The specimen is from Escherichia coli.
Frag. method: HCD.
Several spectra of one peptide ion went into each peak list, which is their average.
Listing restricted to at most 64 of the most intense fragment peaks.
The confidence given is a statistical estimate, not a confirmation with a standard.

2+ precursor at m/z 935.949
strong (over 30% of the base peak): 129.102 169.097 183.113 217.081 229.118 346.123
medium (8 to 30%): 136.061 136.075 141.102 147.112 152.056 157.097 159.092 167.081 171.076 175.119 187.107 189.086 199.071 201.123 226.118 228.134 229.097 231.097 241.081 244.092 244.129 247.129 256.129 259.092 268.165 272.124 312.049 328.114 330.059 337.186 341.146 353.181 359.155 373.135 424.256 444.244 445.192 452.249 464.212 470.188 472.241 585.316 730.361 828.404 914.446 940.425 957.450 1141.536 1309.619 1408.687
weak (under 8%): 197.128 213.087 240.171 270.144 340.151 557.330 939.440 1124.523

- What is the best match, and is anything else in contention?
  DKDILNEEPSPAVSEEV
ID confidence: 0.99

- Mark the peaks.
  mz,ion
226.118,b(2)-H2O
229.118,y(2)-H2O
244.129,b(2)
247.129,y(2)
256.129,internal-SPA
268.165,internal-PAV
328.114,internal-SEE-H2O
341.146,b(3)-H2O
346.123,internal-SEE
353.181,internal-PSPA
359.155,b(3)
373.135,internal-NEE
444.244,a(4)
445.192,y(4)-H2O
452.249,internal-PSPAV
470.188,internal-NEEP
472.241,b(4)
557.330,a(5)
585.316,b(5)
730.361,y(7)
828.404,b(7)
914.446,y(9)
939.440,b(8)-H2O
940.425,b(8)-NH3
957.450,b(8)
1124.523,b(10)-NH3
1141.536,b(10)
1309.619,b(12)
1408.687,b(13)

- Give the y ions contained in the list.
  y2, y7 and y9.